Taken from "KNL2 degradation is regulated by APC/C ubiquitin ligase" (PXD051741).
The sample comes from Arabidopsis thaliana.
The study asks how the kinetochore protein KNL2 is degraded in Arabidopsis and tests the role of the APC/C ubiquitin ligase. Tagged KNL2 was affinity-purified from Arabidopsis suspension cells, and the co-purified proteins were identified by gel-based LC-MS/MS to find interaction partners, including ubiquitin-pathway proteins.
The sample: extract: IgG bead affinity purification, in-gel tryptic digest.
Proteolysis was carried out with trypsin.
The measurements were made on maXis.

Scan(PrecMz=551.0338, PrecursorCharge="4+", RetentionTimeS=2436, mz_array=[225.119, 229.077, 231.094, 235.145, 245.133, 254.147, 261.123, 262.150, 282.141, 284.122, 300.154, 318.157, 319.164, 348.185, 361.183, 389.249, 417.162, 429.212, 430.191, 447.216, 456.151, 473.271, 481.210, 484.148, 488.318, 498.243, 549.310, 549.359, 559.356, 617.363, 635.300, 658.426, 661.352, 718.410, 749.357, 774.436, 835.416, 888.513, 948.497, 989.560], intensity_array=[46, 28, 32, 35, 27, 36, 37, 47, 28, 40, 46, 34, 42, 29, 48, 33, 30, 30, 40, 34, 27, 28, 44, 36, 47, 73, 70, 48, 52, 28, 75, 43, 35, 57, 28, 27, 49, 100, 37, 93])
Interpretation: IIGVEPADANAMALSLHHGER 90%
Mods: none; Error: +0.1 ppm; Intensity explained: 23%; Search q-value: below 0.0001
Matched peaks: int. PAD at 284.122, y5++ at 318.157, y3 at 361.183, y4-NH3 at 481.210, y4 at 498.243, y5 at 635.300, y7 at 835.416, y8 at 948.497